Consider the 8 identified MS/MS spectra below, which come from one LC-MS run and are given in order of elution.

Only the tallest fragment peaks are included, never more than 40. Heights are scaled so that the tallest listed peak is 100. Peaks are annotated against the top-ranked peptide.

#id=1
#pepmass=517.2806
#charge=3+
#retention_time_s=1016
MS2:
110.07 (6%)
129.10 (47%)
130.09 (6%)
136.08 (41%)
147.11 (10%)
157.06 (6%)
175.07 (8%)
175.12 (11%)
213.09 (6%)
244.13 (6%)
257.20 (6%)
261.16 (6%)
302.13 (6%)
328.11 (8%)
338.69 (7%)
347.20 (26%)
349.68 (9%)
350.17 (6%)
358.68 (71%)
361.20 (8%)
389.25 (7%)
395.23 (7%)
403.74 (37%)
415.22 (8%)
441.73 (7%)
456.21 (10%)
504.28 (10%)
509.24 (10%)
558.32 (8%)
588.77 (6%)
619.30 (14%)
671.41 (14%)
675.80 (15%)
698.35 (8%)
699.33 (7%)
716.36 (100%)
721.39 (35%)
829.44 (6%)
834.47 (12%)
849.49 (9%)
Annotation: 147.11 is y1, 261.16 is y2, 389.25 is y3, 504.28 is y4, 619.30 is y5, 716.36 is y6, 358.68 is y6++, 829.44 is y7, 415.22 is y7++, 257.20 is b2, 129.10 is b2++, 558.32 is b5, 721.39 is b6, 361.20 is b6++, 834.47 is b7, 130.09 is y1-NH3, 244.13 is y2-NH3, 698.35 is y6-H2O, 699.33 is y6-NH3, 349.68 is y6-H2O++, 213.09 is int. PD, 302.13 is int. TEA, 328.11 is int. PDD, 456.21 is int. PDDK, 136.08 is Y immonium
Candidate peptides:
1. KKTEAYLPDDKNK	99%
Molecular formula: C68H112N18O23
From protein: Protein transport protein Sec16A (SEC16A, O15027)
Neutral mass: 1548.820 Da

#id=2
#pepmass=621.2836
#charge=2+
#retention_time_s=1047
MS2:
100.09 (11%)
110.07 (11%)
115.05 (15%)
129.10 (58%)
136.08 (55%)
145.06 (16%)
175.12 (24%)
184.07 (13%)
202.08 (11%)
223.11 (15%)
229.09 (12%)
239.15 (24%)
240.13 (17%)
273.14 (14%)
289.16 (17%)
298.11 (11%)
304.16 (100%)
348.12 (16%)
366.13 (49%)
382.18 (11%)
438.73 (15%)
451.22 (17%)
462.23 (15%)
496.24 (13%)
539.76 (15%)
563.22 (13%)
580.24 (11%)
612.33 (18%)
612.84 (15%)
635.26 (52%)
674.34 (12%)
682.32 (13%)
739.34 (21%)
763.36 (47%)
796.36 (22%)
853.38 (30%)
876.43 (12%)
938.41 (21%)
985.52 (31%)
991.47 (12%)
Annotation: 175.12 is y1, 304.16 is y2, 635.26 is y5, 763.36 is y6, 382.18 is y6++, 876.43 is y7, 438.73 is y7++, 991.47 is y8, 496.24 is y8++, 539.76 is y9++, 366.13 is b3, 938.41 is b8, 348.12 is b3-H2O, 223.11 is a2, 136.08 is Y immonium
Candidate peptides:
1. YSDIKSEDER	90%
Molecular formula: C51H80N14O22
From protein: Zinc finger protein 609 (ZNF609, O15014)
Neutral mass: 1240.553 Da

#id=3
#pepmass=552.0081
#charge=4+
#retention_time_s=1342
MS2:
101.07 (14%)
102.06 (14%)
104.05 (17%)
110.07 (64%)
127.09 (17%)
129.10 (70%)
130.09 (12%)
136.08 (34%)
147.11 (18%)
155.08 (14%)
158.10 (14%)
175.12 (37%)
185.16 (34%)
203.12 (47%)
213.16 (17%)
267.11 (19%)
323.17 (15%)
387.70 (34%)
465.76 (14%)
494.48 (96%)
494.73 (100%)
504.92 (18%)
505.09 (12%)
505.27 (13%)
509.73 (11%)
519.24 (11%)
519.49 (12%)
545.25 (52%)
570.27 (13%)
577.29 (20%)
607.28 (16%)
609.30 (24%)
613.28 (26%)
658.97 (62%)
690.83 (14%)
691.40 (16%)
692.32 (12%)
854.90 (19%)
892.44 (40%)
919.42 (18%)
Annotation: 175.12 is y1, 323.17 is y5++, 387.70 is y6++, 509.73 is y8++, 545.25 is y9++, 609.30 is y10++, 690.83 is y11++, 854.90 is y14++, 570.27 is y14+++, 919.42 is y15++, 613.28 is y15+++, 658.97 is y16+++, 494.48 is y16++++, 519.24 is y17++++, 203.12 is a2, 267.11 is int. HE, 101.07 is Q immonium, 102.06 is E immonium, 104.05 is M immonium, 110.07 is H immonium, 136.08 is Y immonium, 494.73 is y16++++ isotope, 519.49 is y17++++ isotope
Candidate peptides:
1. MVHEAEQYKAEDEAQRDR	99%
Molecular formula: C90H141N29O34S
From protein: Heat shock 70 kDa protein 6 (HSPA6, P17066)
Neutral mass: 2204.003 Da

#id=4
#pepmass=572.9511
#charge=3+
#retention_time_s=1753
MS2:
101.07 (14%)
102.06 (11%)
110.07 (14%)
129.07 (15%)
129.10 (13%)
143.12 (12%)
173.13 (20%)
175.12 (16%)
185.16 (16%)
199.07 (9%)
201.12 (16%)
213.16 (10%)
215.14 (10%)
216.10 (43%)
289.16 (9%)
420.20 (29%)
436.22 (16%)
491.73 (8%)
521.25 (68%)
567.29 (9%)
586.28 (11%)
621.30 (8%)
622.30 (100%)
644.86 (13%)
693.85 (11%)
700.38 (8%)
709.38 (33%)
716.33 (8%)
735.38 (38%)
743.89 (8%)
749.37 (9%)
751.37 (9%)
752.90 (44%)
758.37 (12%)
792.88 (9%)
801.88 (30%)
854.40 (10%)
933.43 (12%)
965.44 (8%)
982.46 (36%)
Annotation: 175.12 is y1, 289.16 is y2, 420.20 is y3, 521.25 is y4, 622.30 is y5, 735.38 is y6, 751.37 is y13++, 216.10 is b2, 854.40 is b8, 982.46 is b9, 491.73 is b9++, 621.30 is y11-H2O++, 199.07 is b2-NH3, 965.44 is b9-NH3, 215.14 is int. LT, 101.07 is Q immonium, 102.06 is E immonium, 110.07 is H immonium
Candidate peptides:
1. TNLEHTTGQLTTMNR	99%
Molecular formula: C69H117N23O26S
From protein: Outer kinetochore KNL1 complex subunit KNL1 (KNL1, Q8NG31)
Neutral mass: 1715.831 Da

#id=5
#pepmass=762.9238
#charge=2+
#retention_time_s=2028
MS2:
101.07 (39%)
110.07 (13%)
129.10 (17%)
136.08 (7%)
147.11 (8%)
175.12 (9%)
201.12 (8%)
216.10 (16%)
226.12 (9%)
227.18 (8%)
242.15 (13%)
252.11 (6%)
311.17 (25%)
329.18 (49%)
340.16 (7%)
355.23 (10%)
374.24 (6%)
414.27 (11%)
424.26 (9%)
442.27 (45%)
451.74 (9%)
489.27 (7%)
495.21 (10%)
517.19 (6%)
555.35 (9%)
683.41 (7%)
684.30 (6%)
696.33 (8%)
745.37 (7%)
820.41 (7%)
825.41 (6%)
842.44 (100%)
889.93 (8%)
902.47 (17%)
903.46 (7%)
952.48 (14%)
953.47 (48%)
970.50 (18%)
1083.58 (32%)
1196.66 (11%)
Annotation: 147.11 is y1, 374.24 is y3, 489.27 is y4, 842.44 is y7, 970.50 is y8, 1083.58 is y9, 1196.66 is y10, 201.12 is b2, 329.18 is b3, 442.27 is b4, 555.35 is b5, 683.41 is b6, 129.10 is y1-H2O, 825.41 is y7-NH3, 952.48 is y8-H2O, 953.47 is y8-NH3, 311.17 is b3-H2O, 424.26 is b4-H2O, 414.27 is a4, 216.10 is int. SQ, 226.12 is int. QP, 227.18 is int. LI, 242.15 is int. QL, 355.23 is int. QLI, 696.33 is int. PQQDNL, 101.07 is Q immonium
Candidate peptides:
1. ISQLIQPQQDNLK	99%
Molecular formula: C66H113N19O22
From protein: Centrosomal protein of 295 kDa (CEP295, Q9C0D2)
Neutral mass: 1523.833 Da

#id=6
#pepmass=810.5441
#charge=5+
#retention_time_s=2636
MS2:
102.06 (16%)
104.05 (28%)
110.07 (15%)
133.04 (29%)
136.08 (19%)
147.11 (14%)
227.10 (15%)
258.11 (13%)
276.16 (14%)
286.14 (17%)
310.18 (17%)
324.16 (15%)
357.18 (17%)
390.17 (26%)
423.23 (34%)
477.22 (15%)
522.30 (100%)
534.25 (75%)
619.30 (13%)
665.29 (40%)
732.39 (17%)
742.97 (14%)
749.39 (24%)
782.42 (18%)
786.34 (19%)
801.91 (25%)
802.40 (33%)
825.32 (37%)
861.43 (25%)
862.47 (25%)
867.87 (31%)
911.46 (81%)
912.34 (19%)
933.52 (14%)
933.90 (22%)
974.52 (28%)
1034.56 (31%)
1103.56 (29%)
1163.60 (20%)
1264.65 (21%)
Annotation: 477.22 is y4, 534.25 is y5, 665.29 is y6, 825.32 is y7, 423.23 is b4, 522.30 is b5, 310.18 is b6++, 782.42 is b7, 911.46 is b8, 227.10 is int. EP, 286.14 is int. EVG, 324.16 is int. EPP, 390.17 is int. PYE, 102.06 is E immonium, 104.05 is M immonium, 110.07 is H immonium, 133.04 is C(cam) immonium, 136.08 is Y immonium
Candidate peptides:
1. HSVVVPYEPPEVGSDC(cam)TTIHYNYMC(cam)NSSC(cam)MGGMNR	90%
Molecular formula: C168H254N48O57S6
From protein: Cellular tumor antigen p53 (TP53, P04637)
Neutral mass: 4047.684 Da

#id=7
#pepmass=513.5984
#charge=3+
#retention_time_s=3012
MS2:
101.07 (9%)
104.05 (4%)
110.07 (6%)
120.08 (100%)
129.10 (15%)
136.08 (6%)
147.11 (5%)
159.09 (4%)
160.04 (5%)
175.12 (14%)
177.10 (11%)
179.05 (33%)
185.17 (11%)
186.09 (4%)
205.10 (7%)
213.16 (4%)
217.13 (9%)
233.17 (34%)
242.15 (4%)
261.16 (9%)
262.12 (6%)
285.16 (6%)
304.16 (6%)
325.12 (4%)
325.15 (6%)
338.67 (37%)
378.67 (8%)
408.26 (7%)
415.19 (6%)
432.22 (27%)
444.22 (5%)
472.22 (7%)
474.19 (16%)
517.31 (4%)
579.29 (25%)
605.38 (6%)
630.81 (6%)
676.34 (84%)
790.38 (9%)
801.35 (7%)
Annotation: 175.12 is y1, 304.16 is y2, 432.22 is y3, 579.29 is y4, 676.34 is y5, 338.67 is y5++, 790.38 is y6, 261.16 is b2, 415.19 is y3-NH3, 630.81 is y11-H2O++, 233.17 is a2, 177.10 is int. GF-CO, 186.09 is int. QG, 205.10 is int. GF, 242.15 is int. LQ, 262.12 is int. FN, 285.16 is int. QGV, 101.07 is Q immonium, 120.08 is F immonium
Candidate peptides:
1. FLQGVGFNPFQER	99%
Molecular formula: C72H103N19O19
From protein: Helicase ARIP4 (RAD54L2, Q9Y4B4)
Neutral mass: 1537.773 Da

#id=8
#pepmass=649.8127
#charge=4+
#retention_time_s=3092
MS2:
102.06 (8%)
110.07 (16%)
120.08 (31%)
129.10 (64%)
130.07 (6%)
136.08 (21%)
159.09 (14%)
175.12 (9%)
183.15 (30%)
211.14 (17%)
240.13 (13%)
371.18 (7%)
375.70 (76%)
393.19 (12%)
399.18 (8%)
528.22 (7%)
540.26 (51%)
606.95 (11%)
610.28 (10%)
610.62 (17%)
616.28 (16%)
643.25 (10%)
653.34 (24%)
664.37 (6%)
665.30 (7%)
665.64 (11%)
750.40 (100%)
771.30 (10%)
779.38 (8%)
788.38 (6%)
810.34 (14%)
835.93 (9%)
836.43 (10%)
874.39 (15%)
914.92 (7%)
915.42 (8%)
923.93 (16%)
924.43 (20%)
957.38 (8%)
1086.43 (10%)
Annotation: 175.12 is y1, 393.19 is y3, 540.26 is y4, 653.34 is y5, 750.40 is y6, 375.70 is y6++, 399.18 is b4, 528.22 is b5, 643.25 is b6, 771.30 is b7, 957.38 is b8, 1086.43 is b9, 810.34 is b13++, 874.39 is b14++, 923.93 is b15++, 616.28 is b15+++, 914.92 is b15-H2O++, 371.18 is a4, 183.15 is int. PL-CO, 211.14 is int. PL, 102.06 is E immonium, 110.07 is H immonium, 120.08 is F immonium, 159.09 is W immonium, 915.42 is b15-H2O++ isotope, 924.43 is b15++ isotope
Candidate peptides:
1. GGFHEDQWEKEFEKVPLFMSR	99%
Molecular formula: C119H170N30O34S
From protein: Tetratricopeptide repeat protein 4 (TTC4, O95801)
Neutral mass: 2595.222 Da

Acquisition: The biological material was derived from Homo sapiens. Sample conditions: strain: HEK293T; medium: DMEM with 10% fetal calf serum and 2 mM glutamine; method: Q Exactive, HCD, label-free. The protein sample was treated with trypsin for digestion. The fragments were produced by HCD.